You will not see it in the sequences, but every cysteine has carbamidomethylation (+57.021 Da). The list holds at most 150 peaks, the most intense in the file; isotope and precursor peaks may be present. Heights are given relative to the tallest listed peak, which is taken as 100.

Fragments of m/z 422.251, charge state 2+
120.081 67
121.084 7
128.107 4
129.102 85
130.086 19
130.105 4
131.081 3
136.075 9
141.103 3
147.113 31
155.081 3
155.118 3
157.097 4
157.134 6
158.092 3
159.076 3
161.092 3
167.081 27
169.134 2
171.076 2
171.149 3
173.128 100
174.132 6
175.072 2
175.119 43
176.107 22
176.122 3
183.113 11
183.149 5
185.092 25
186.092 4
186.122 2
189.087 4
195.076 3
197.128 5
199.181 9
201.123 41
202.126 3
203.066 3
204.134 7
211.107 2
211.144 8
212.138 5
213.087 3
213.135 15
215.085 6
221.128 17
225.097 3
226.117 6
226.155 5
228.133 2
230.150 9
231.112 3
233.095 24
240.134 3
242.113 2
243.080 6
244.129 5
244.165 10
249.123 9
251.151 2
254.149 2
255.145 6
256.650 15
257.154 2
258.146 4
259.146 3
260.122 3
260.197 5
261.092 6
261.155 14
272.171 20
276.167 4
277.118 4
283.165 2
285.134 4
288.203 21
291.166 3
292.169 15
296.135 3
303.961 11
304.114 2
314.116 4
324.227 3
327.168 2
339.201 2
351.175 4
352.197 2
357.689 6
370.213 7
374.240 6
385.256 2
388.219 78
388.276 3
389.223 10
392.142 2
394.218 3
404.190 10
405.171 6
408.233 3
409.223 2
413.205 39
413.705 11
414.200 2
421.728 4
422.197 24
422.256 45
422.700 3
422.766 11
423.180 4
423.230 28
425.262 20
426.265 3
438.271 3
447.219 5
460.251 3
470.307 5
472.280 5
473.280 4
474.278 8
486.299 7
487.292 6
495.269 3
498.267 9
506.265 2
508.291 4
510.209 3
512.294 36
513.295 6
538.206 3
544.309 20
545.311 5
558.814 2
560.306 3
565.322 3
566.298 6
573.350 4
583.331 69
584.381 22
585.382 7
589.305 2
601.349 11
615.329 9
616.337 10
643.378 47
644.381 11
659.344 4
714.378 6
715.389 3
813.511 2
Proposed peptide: TVVGVPSGK
Chance of being right: 0.99
Mods: none
Elemental formula: C37H66N10O12
Theoretical neutral mass: 842.4862 Da
Share of listed intensity explained: 32%
Protein's organism: Homo sapiens
Peaks accounted for:
147.113	y1
204.134	y2
291.166	y3
388.219	y4
487.292	y5
544.309	y6
643.378	y7
201.123	b2
129.102	y1-18
130.086	y1-17
186.122	y2-18
370.213	y4-18
183.113	b2-18
339.201	b4-18
438.271	b5-18
173.128	a2
242.113	int. PSG
254.149	int. GVP
130.105	y1-18 M+1
174.132	a2 M+1
202.126	b2 M+1
389.223	y4 M+1
545.311	y6 M+1
644.381	y7 M+1

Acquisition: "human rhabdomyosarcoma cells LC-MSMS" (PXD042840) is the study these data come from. The sample was obtained from Homo sapiens. enzyme=trypsin. Which instrument and fragmentation? Q Exactive HF and HCD.